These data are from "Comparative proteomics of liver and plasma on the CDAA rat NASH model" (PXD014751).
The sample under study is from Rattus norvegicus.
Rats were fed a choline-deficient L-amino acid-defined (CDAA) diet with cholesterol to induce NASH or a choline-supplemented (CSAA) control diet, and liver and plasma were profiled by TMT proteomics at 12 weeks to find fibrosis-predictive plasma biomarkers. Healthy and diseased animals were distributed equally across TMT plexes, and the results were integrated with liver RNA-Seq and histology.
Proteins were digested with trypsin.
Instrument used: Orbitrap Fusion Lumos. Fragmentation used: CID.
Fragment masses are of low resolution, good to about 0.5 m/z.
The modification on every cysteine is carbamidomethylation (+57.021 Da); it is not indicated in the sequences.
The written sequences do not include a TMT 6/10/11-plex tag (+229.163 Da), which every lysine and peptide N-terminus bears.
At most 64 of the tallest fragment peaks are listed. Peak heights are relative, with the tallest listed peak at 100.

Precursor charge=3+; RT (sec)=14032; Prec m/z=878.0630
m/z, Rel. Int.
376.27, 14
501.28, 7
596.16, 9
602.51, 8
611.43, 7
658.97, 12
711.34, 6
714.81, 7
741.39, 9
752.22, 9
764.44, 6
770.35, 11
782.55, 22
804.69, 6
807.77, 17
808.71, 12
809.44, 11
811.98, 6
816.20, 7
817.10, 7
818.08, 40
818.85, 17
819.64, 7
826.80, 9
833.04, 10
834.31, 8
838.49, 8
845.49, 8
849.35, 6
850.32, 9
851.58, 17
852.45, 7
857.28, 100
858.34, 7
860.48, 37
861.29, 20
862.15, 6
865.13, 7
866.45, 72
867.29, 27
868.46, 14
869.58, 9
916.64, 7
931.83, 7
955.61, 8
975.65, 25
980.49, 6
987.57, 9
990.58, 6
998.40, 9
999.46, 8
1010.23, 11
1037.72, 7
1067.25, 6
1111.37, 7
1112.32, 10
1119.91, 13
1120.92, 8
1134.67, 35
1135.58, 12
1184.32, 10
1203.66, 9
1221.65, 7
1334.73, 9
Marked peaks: {"y5": 596.16, "y7-H2O": 752.22, "y7": 770.35, "b12++": 782.55, "b13++": 818.08, "b16++": 975.65, "y9-H2O": 980.49, "b7": 987.57, "y9": 998.40, "y9 M+1": 999.46, "b17-H2O++": 1010.23, "b18-H2O++": 1067.25, "b19++": 1119.91, "b8": 1134.67, "b8 M+1": 1135.58, "y11 or b20-H2O++": 1184.32, "b9-H2O": 1203.66, "b9": 1221.65, "b10": 1334.73}
Interpretation: LLEDGDDFSLNDALDSSNSM[+15.9949]QT
Conf.: fairly confident, 90%
Molecular formula: C105[13C]4H171N26[15N]O46S
Precursor error: -1.0 ppm
Bonds covered: 10 of 21
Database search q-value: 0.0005
From protein: Keratin, type I cytoskeletal 18 (Krt18, Q5BJY9)
Residues: 376-397
Precursor neutral mass: 2631.167 Da